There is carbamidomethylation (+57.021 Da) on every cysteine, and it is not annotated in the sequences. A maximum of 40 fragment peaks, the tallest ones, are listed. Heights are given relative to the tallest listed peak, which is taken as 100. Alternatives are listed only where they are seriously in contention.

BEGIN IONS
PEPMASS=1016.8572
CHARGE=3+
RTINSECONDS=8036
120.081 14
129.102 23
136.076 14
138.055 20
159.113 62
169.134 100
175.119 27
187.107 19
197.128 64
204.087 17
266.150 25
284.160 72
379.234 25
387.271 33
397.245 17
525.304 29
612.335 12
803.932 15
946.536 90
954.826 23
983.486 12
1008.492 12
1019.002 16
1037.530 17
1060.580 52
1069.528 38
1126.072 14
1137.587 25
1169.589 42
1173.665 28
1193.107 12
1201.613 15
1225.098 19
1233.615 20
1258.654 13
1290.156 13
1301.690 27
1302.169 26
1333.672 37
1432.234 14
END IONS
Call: SVPVSLQSLTADEDTGM[Oxidation]KLNPSFLDLVR
Est. probability: 0.99
Also possible: none
Monoisotopic mass: 3047.5485 Da
Bond coverage: 16 of 27
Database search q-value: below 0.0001
Protein: Solute carrier family 22 member 2 (Slc22a2, O70577)
Position in protein: 313-340
Measured neutral mass: 3047.550 Da
What each peak is:
- 175.119: y1
- 387.271: y3
- 946.536: y8
- 1060.580: y9
- 1173.665: y10
- 803.932: y14^2
- 983.486: y17^2
- 1019.002: y18^2
- 1069.528: y19^2
- 1126.072: y20^2
- 1169.589: y21^2
- 1233.615: y22^2
- 1290.156: y23^2
- 1333.672: y24^2
- 954.826: y26^3
- 187.107: b2
- 284.160: b3
- 1037.530: y19-CH4SO^2
- 1137.587: y21-CH4SO^2
- 1201.613: y22-CH4SO^2
- 1225.098: y22-NH3^2
- 266.150: b3-H2O
- 159.113: a2
- 169.134: VP-CO internal
- 197.128: VP internal
- 397.245: PVSL internal
- 525.304: PVSLQ internal
- 612.335: PVSLQS internal
- 120.081: Imm-F

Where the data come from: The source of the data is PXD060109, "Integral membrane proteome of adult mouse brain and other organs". Sample origin: Mus musculus. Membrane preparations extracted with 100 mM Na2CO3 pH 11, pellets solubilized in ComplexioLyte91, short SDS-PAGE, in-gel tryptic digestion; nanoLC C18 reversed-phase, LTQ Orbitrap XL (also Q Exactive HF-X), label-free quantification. The sample: genotype: wild type; material: kidney; extract: integral membrane fraction (carbonate-extracted); time: adult. Proteins were digested with trypsin.